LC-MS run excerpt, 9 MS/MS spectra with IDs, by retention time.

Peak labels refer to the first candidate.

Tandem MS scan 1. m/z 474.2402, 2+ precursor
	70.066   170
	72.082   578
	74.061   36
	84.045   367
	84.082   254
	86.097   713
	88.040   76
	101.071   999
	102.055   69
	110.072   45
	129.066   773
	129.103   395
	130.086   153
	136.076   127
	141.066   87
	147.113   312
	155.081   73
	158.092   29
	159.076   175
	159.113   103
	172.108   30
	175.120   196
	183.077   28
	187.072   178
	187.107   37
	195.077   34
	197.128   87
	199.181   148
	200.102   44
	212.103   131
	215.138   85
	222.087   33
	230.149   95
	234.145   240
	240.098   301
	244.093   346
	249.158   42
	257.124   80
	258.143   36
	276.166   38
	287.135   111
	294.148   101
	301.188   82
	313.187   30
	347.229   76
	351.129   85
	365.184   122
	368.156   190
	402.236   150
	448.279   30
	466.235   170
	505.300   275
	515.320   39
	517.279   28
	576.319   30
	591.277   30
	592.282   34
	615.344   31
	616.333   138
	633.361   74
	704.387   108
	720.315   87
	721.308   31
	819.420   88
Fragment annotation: {"y1 +K": 147.11, "y2 +S": 234.15, "y3 +L": 347.23, "y4 +T": 448.28, "y5 +G": 505.30, "y6 +Q": 633.36, "y7 +A": 704.39, "y8 +D": 819.42, "b2 +GA": 129.07, "b3 +D": 244.09, "y1-H2O": 129.10, "y1-NH3": 130.09, "y6-H2O": 615.34, "y6-NH3": 616.33, "a2": 101.07, "internal GT-H2O": 141.07, "internal GT": 159.08, "internal AQ-CO": 172.11, "internal AD": 187.07, "internal TL-H2O": 197.13, "internal AQ": 200.10, "internal TL": 215.14, "internal AQG": 257.12, "internal QGT": 287.14, "imm(T)": 74.06, "imm(Q-NH3)": 84.05, "imm(K-NH3)": 84.08, "imm(L/I)": 86.10, "imm(D)": 88.04}
Proposed peptides:
  GADAQGTLSK (0.99)
Calculated mass: 946.4720 Da; Explained intensity: 64%; Bond coverage: 8 of 9; Species: Felis catus

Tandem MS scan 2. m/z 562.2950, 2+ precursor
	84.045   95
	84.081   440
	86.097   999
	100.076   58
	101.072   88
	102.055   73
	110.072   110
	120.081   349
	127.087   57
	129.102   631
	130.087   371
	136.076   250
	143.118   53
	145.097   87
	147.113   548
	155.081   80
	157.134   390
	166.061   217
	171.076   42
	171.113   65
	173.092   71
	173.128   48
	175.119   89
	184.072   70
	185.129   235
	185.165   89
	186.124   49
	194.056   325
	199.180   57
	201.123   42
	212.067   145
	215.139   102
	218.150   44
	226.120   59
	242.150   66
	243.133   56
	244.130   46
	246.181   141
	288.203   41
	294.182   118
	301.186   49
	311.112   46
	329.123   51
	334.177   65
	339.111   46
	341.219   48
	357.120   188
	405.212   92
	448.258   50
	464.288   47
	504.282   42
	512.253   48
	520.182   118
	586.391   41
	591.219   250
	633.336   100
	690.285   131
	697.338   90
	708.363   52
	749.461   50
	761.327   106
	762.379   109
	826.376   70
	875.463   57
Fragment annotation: {"y1 +K": 147.11, "y2 +A": 218.15, "y4 +FM(ox)": 512.25, "y6 +GQ": 697.34, "y7 +E": 826.38, "b2 +AL": 185.13, "y1-H2O": 129.10, "y1-NH3": 130.09, "y2-NH3": 201.12, "y3-CH4SO": 301.19, "y4-CH4SO": 448.26, "y6-CH4SO": 633.34, "y7-CH4SO": 762.38, "y8-CH4SO": 875.46, "a2": 157.13, "imm(E-H2O)": 84.05, "imm(K-NH3)": 84.08, "imm(L/I)": 86.10, "imm(Q)": 101.07, "imm(E)": 102.06, "imm(F)": 120.08}
Proposed peptides:
  ALIEGQFM(ox)AK (0.99)
Calculated mass: 1122.5743 Da; Explained intensity: 55%; Bond coverage: 6 of 9; Species: Felis catus

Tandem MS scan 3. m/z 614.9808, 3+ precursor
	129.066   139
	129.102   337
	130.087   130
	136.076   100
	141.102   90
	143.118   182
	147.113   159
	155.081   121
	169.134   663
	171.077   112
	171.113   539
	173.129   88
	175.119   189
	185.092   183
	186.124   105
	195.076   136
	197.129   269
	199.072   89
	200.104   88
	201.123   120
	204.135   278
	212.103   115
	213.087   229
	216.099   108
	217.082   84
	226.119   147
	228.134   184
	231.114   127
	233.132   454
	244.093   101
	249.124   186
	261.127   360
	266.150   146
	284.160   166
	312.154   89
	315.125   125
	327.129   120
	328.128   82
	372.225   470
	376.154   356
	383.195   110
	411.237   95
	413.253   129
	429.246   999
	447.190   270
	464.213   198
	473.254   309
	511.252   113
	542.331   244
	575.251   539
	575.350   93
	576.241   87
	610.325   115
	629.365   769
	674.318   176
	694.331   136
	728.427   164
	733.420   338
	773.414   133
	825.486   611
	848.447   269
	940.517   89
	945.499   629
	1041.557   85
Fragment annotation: {"y1 +K": 147.11, "y2 +G": 204.14, "y4 +PA": 372.23, "y5 +G": 429.25, "y6 +I": 542.33, "y7 +S": 629.37, "y8 +V": 728.43, "y9 +P": 825.49, "y10 +D": 940.52, "y11 +T": 1041.56, "y17²⁺": 848.45, "b2 +M(ox)L": 261.13, "b3 +D": 376.15, "b4 +A": 447.19, "b5 +Q": 575.25, "b6 +V": 674.32, "y1-H2O": 129.10, "y1-NH3": 130.09, "y2-H2O": 186.12, "b2-CH4SO": 197.13, "b3-CH4SO": 312.15, "b4-CH4SO": 383.20, "b5-CH4SO": 511.25, "b6-CH4SO": 610.33, "a2": 233.13, "internal AG": 129.07, "internal IG-CO": 143.12, "internal GP": 155.08, "internal IG": 171.11, "internal SI-CO": 173.13, "internal DP-CO": 185.09, "internal TD-H2O": 199.07, "internal AQ": 200.10, "internal SI": 201.12, "internal DP": 213.09, "internal TD": 217.08, "internal GPA": 226.12, "internal QV": 228.13, "internal PVS-H2O": 266.15, "internal PVS": 284.16}
Proposed peptides:
  M(ox)LDAQVQTDPVSIGPAGK (0.99)
Calculated mass: 1841.9193 Da; Explained intensity: 70%; Bond coverage: 16 of 17; Species: Felis catus

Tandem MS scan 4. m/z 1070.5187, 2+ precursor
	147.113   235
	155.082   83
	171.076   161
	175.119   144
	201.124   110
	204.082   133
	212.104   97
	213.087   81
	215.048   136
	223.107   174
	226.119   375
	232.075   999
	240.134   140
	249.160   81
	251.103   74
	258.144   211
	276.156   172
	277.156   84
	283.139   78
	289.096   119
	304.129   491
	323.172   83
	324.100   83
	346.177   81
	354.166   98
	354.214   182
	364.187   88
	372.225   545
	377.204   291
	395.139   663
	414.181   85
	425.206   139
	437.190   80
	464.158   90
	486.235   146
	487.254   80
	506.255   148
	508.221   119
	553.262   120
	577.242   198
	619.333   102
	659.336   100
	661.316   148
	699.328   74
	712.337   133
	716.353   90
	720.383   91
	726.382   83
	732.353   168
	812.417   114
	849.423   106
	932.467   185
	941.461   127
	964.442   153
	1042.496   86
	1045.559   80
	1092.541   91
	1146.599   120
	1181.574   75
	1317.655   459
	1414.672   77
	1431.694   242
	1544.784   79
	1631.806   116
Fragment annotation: {"y1 +K": 147.11, "y3 +PQ": 372.23, "y4 +D": 487.25, "y6 +SS": 661.32, "y7 +A": 732.35, "y9 +SL": 932.47, "y10 +I": 1045.56, "y11 +T": 1146.60, "b2 +SY": 251.10, "y2-NH3": 258.14, "y3-H2O": 354.21, "a2": 223.11}
Proposed peptides:
  SYQC(cam)QAQQTISLASSDPQK (0.98)
Calculated mass: 2138.9902 Da; Explained intensity: 21%; Bond coverage: 9 of 18; Species: Felis catus
Likely also present: AC(cam)YLSINPQKDETLETEK, charge 2, m/z 1070.02; its peaks: b2 232.08, y2 276.16, y3 377.20, b3 395.14, b4 508.22, y5 619.33, y6 720.38, y7 849.42, y8 964.44, y9 1092.54, y11 1317.66, y12 1431.69, y13 1544.78, y14 1631.81

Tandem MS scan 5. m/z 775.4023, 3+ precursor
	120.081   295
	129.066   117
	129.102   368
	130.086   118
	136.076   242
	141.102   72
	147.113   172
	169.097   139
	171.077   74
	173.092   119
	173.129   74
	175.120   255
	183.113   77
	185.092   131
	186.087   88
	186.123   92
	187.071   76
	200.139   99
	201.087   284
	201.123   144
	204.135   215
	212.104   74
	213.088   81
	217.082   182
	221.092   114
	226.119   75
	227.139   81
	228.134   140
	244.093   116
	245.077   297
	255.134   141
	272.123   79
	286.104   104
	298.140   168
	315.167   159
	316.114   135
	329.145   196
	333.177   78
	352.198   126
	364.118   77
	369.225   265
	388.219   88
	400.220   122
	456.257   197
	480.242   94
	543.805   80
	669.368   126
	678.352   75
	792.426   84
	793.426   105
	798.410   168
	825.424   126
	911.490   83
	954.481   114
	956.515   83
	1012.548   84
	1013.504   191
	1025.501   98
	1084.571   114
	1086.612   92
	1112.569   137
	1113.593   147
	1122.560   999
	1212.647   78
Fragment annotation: {"y1 +R": 175.12, "y3 +PP": 369.23, "y4 +S": 456.26, "y6 +NV": 669.37, "y7 +E": 798.41, "y8 +L": 911.49, "y9 +T": 1012.55, "y10 +T": 1113.59, "y11 +V": 1212.65, "b10": 1013.50, "b11 +V": 1112.57, "y3-NH3": 352.20, "b3-H2O": 298.14, "a11": 1084.57}
Proposed peptides:
  DSLTSRPAQGVVTTLENVSPPR (0.90)
Calculated mass: 2323.2132 Da; Explained intensity: 23%; Bond coverage: 10 of 21; Species: Felis catus

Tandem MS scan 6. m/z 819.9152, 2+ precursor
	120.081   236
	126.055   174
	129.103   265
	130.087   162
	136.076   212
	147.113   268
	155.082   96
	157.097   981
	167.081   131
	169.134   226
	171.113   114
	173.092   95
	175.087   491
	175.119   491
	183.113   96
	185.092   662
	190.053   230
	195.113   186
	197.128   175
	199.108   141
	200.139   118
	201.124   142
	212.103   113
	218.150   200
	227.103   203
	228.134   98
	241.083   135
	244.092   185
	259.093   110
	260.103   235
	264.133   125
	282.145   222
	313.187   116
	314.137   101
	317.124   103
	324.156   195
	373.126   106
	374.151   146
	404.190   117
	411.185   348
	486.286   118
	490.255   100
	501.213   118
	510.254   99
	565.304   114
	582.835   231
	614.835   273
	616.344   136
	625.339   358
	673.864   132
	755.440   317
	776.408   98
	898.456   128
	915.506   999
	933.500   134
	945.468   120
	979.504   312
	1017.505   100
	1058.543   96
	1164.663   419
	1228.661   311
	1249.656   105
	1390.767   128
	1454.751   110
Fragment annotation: {"y1 +K": 147.11, "y2 +A": 218.15, "y8": 933.50, "y11 +PPT": 1228.66, "y11²⁺": 614.84, "y13 +PE": 1454.75, "y14²⁺ +P": 776.41, "b2 +SP": 185.09, "b3 +P": 282.15, "b4 +E": 411.19, "y1-H2O": 129.10, "y1-NH3": 130.09, "y2-H2O": 200.14, "y2-NH3": 201.12, "y8-H2O": 915.51, "y11-CH4SO": 1164.66, "y11-CH4SO²⁺": 582.84, "y13-CH4SO": 1390.77, "b2-H2O": 167.08, "b3-H2O": 264.13, "a2": 157.10, "internal QLA": 313.19, "internal PTD": 314.14, "internal PPE": 324.16, "internal PPTDV": 510.25}
Proposed peptides:
  SPPEPPTDVLM(ox)QLAK (0.99)
Calculated mass: 1637.8335 Da; Explained intensity: 50%; Bond coverage: 7 of 14; Species: Felis catus

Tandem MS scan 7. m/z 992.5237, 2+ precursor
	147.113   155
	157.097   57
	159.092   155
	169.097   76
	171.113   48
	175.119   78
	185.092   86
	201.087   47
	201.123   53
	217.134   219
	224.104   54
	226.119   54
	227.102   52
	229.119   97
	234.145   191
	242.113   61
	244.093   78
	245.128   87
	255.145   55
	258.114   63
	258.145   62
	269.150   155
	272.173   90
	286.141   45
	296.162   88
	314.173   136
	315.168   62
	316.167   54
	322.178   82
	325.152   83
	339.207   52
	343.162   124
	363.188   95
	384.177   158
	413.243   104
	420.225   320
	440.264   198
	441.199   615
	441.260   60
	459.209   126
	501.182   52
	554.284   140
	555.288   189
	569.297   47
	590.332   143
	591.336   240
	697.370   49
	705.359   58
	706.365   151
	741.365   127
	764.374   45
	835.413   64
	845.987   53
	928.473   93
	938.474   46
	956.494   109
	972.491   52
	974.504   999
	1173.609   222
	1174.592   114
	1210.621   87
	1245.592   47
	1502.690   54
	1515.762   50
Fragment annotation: {"y1 +K": 147.11, "y3 +SE": 363.19, "y7": 764.37, "y8 +A": 835.41, "y11 +PLQ": 1173.61, "y15": 1515.76, "b3 +(pyro)-QIP": 322.18, "y2-H2O": 258.15, "y18-NH3²⁺": 928.47}
Proposed peptides:
  (pyro)-QIPFPSGTPLQANSTVSEK (0.90)
Calculated mass: 1982.9949 Da; Explained intensity: 11%; Bond coverage: 7 of 18; Species: Felis catus

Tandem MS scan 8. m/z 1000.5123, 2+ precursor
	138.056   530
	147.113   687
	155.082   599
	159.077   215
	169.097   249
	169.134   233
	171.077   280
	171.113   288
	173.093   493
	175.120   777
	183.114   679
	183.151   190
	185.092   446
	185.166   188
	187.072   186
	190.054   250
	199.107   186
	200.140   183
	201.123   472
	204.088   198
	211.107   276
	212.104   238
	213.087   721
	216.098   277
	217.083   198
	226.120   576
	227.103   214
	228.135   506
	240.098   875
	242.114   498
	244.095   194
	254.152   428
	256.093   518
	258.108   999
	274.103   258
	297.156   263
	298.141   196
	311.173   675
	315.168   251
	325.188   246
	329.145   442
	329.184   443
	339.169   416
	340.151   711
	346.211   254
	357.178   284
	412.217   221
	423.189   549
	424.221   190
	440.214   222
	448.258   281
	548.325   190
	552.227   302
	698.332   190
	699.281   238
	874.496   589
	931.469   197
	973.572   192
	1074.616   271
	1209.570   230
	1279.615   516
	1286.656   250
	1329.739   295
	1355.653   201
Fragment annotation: {"y1 +K": 147.11, "y9": 874.50, "y11 +VT": 1074.62, "b2 +(pyro)-QV": 211.11, "b3 +E": 340.15, "b6 +TEE": 699.28, "b4-H2O": 423.19, "b5-H2O": 552.23, "b12-H2O": 1209.57, "a2": 183.11}
Proposed peptides:
  (pyro)-QVETEEAGVVTTAAASVNLK (0.85)
  something else (0.15)
Calculated mass: 1999.0110 Da; Explained intensity: 19%; Bond coverage: 6 of 19; Species: Felis catus

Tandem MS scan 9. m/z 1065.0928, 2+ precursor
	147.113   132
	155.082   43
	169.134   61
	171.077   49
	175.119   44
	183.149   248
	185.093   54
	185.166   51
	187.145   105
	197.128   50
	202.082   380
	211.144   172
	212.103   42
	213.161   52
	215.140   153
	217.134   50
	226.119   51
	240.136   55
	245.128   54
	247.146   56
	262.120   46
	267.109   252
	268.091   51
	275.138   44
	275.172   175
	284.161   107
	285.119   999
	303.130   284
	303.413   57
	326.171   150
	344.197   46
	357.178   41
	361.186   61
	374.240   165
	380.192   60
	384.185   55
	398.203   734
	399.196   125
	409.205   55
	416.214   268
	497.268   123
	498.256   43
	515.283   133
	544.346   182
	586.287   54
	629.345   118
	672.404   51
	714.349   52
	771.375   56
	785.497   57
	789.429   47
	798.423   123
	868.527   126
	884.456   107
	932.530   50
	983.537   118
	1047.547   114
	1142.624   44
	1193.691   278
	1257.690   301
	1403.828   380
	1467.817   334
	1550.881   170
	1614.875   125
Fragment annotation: {"y1 +K": 147.11, "y3 +GA": 275.17, "y4 +V": 374.24, "y6 +GI": 544.35, "y7 +Q": 672.40, "y9 +M(ox)L": 932.53, "y10 +D": 1047.55, "y12 +PI": 1257.69, "y12²⁺": 629.35, "y14 +PL": 1467.82, "b2 +NS": 202.08, "b3 +T": 303.13, "b4 +I": 416.21, "b5 +V": 515.28, "y9-CH4SO": 868.53, "y11-H2O": 1142.62, "y12-CH4SO": 1193.69, "y14-CH4SO": 1403.83, "b3-H2O": 285.12, "b4-H2O": 398.20, "b5-H2O": 497.27, "b5-NH3": 498.26, "a3": 275.14, "internal PL-CO": 183.15, "internal IV-CO": 185.17, "internal TI-CO": 187.15, "internal TI-H2O": 197.13, "internal PL": 211.14, "internal IV": 213.16, "internal TI": 215.14, "internal FP-CO": 217.13, "internal FP": 245.13, "internal VF": 247.15, "internal PID": 326.17, "internal VFP": 344.20, "internal PIDM(ox)L": 586.29, "internal PIDM(ox)LQ": 714.35}
Proposed peptides:
  NSTIVFPLPIDM(ox)LQGIVGAK (0.99)
Calculated mass: 2128.1602 Da; Explained intensity: 76%; Bond coverage: 13 of 19; Species: Felis catus

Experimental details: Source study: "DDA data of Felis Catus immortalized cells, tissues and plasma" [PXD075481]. The specimen is from Felis catus. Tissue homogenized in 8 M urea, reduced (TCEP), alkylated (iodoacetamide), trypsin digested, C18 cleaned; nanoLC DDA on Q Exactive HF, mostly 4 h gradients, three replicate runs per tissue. The sample was digested using trypsin. MS2 spectra: HCD, acquired on Q Exactive HF.